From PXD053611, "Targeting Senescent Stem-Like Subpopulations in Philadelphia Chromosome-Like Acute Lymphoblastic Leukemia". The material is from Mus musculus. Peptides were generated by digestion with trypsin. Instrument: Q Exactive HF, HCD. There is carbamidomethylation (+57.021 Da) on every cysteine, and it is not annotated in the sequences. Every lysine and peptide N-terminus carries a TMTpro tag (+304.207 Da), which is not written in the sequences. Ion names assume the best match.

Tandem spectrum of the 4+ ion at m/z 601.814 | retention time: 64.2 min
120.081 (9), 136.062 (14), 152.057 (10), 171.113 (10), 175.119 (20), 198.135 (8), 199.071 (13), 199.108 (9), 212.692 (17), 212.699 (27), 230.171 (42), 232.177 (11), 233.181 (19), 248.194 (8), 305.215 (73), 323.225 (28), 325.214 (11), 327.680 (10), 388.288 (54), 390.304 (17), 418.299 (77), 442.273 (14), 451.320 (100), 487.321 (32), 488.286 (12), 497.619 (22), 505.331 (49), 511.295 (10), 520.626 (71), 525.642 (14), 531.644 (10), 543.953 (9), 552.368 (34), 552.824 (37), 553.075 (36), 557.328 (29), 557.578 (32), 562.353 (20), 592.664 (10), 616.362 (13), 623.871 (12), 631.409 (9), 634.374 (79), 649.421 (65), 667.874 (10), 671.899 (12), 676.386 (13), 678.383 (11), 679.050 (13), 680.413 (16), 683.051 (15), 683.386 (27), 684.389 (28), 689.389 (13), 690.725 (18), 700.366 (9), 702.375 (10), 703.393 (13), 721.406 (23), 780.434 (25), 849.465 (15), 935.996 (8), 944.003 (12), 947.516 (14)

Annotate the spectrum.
[(451.32, "y1 +K"), (552.37, "y2 +T"), (649.42, "y3 +P"), (325.21, "y3(2+)"), (418.30, "b1 +L"), (505.33, "b2 +S"), (634.37, "b3 +E"), (721.41, "b4 +S"), (849.47, "b5 +Q"), (631.41, "y3-18"), (487.32, "b2-18"), (616.36, "b3-18"), (703.39, "b4-18"), (667.87, "b9-98(2+)"), (390.30, "a1"), (120.08, "immonium F"), (305.22, "cleaved tag")]

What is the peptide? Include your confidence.
LSESQLS[Phospho]FRRS[Phospho]PTK
How sure: confident

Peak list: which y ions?
y1, y2 and y3.